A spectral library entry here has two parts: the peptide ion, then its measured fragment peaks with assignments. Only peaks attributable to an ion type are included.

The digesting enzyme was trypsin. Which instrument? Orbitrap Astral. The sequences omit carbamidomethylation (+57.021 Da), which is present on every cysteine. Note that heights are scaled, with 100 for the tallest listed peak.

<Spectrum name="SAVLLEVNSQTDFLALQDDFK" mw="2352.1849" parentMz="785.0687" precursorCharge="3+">
<x>120.0805 147.1127 258.1445 294.1809 371.2282 524.2346 613.3564 652.2923 765.3755 836.4138 949.4963</x>
<h>83 32 100 38 93 34 33 44 58 86 53</h>
<label>"F immonium" "y1+" "b3+" "y2+" "b4+" "y4+" "b6+" "y5+" "y6+" "y7+" "y8+"</label>
</Spectrum>
Assignment confidence: 0.99

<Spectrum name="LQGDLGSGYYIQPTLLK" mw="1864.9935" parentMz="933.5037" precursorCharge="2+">
<x>214.1554 225.1228 242.1494 299.1709 397.1714 414.1979 571.3807 682.4124 812.5233 867.9539 975.5859 1195.6676 1282.7068 1339.7214 1624.8517</x>
<h>20 24 80 21 22 31 100 27 25 25 41 42 37 69 47</h>
<label>"a2+" "b2-NH3+" "b2+" "b3+" "b4-NH3+" "b4+" "y5+" "y6-NH3+" "y7+" "y16-H2O++" "y8+" "y10+" "y11+" "y12+" "y15+"</label>
</Spectrum>
Assignment confidence: 0.99

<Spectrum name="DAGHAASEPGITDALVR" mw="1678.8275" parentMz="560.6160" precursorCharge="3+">
<x>155.0811 175.1187 452.1882 458.3080 471.2735 523.2252 573.3351 674.3816 739.2996 893.3745</x>
<h>29 22 25 32 29 22 29 100 31 27</h>
<label>"internal PG" "y1+" "b5+" "y4+" "y9++" "b6+" "y5+" "y6+" "b8+" "b10+"</label>
</Spectrum>
Assignment confidence: 0.99